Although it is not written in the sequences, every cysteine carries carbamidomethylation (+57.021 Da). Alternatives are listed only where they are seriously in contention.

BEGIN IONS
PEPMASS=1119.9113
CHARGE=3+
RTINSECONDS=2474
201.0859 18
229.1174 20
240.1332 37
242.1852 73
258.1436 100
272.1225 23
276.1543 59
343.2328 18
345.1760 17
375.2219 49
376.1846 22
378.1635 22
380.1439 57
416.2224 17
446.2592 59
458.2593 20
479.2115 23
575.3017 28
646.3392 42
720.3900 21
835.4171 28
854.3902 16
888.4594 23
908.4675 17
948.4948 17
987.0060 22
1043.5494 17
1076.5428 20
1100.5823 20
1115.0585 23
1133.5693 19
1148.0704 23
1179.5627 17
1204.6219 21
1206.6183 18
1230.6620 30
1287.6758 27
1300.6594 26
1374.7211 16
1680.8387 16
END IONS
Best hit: LKTDYVDLFLLHRPSPLM[Oxidation]QADEIAEAVEK (confidence 0.90)
Mods: oxidation on M18
Monoisotopic mass: 3356.7326 Da
Matched intensity: 65%
From protein: Aldo/keto reductase (Fjoh_0714, A5FM22)
Protein positions: 112-140
Taxon: Flavobacterium johnsoniae
Neutral mass: 3356.712 Da
Peaks accounted for: int. AE (201.09); int. DL (229.12); b2 (242.19); y2-H2O (258.14); int. AEA (272.12); y2 (276.15); b3 (343.23); int. KTD (345.18); y3 (375.22); int. DLF (376.18); int. DYV (378.16); int. TDY (380.14); y4 (446.26); b4 (458.26); int. TDYV (479.21); y5 (575.30); y6 (646.34); b6 (720.39); b7 (835.42); y8 (888.46); b8 (948.49)

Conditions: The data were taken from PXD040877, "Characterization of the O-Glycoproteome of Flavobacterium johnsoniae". The sample was prepared from Flavobacterium johnsoniae UW101. Experimental condition: strain: UW101; material: soluble fraction; extract: SDS-PAGE gel bands, trypsin digest. enzyme=trypsin. Spectra from Orbitrap Fusion Lumos.